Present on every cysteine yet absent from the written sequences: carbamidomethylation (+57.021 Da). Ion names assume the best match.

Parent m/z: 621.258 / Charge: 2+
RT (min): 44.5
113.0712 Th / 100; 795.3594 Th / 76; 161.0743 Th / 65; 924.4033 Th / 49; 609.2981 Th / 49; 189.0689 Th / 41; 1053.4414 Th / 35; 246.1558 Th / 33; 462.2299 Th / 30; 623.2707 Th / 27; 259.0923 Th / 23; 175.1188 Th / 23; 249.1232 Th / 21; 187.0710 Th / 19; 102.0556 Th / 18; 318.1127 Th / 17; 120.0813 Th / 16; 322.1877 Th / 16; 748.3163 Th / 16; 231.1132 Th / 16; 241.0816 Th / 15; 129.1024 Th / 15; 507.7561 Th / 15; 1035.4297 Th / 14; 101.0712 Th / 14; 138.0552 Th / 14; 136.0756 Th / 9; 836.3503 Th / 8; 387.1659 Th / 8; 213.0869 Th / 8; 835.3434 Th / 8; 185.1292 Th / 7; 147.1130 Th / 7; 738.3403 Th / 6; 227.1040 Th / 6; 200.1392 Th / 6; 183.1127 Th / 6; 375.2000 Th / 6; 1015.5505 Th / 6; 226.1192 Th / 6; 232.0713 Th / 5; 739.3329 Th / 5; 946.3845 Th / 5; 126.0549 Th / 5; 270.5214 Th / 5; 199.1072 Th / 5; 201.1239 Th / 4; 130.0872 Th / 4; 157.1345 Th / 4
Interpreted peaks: y1 175.1188, y2 246.1558, y3 375.2000, y4 462.2299, y5 609.2981, y6 738.3403, y7 795.3594, y8 924.4033, y9 1053.4414, b2 189.0689, b3 318.1127, y9-H2O 1035.4297, a2 161.0743, EG internal 187.0710, EE-H2O internal 241.0816, EE internal 259.0923, immonium E 102.0556, immonium F 120.0813
Sequence: GMEEGEFSEAR (confident, 99%)
Cleavages seen: 9 of 10; Neutral mass: 1240.501 Da; Cleavage: one end was not made by the enzyme

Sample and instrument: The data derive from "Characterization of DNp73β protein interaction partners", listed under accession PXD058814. The sample material stems from Homo sapiens. Co-IP eluted from Sepharose beads in SDS/DTT; reduction, alkylation, SP3 bead clean-up and overnight trypsin digestion; peptides separated on Ultimate 3000 nanoLC and analysed by data-dependent acquisition on Q Exactive instruments. Sample conditions: strain: Saos-2; material: cells; genotype: adenoviral overexpression of DNp73beta; extract: co-immunoprecipitate. Enzyme: trypsin. The spectra come from Q Exactive HF, and fragmentation was by HCD.